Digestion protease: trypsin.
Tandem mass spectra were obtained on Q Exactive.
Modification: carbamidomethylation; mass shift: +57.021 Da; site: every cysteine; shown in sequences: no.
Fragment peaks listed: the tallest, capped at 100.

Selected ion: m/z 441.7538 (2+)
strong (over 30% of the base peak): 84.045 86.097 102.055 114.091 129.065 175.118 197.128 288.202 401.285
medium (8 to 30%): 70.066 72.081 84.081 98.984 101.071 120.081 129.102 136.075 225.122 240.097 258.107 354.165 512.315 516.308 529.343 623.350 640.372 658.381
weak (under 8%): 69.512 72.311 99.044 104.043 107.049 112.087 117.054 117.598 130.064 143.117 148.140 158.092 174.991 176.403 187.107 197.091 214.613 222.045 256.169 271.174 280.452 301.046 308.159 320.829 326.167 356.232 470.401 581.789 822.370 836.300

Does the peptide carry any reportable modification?
Yes. Modification(s): cyclisation to pyroglutamate on the N-terminus.

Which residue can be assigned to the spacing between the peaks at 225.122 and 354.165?
The spacing comes out at 129.043. That corresponds to glutamate (E), residue mass 129.043.

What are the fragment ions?
y1 +R (175.118), y2 +L (288.202), y3 +I (401.285), y4 +Q (529.343), y5 +E (658.381), b2 +[-17.0265]-QI (225.122), b3 +E (354.165), y1-NH3 (158.092), y2-NH3 (271.174), y4-NH3 (512.315), y5-H2O (640.372), a1 (84.045), a2 (197.128), a3 (326.167), internal-EQ-H2O (240.097), internal-EQ (258.107), imm. L/I (86.097), imm. Q (101.071), imm. E (102.055), imm. R-NH3 (112.087)

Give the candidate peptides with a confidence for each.
1. [-17.0265]-QIEQILR, very strong, 99%

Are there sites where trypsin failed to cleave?
Zero missed sites.

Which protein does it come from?
Sulfurtransferase (NITMOv2_3597, A0A0K2GGM9), residues 66 to 72.

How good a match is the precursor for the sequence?
m/z (calc) = 441.7558; error = -4.5 ppm.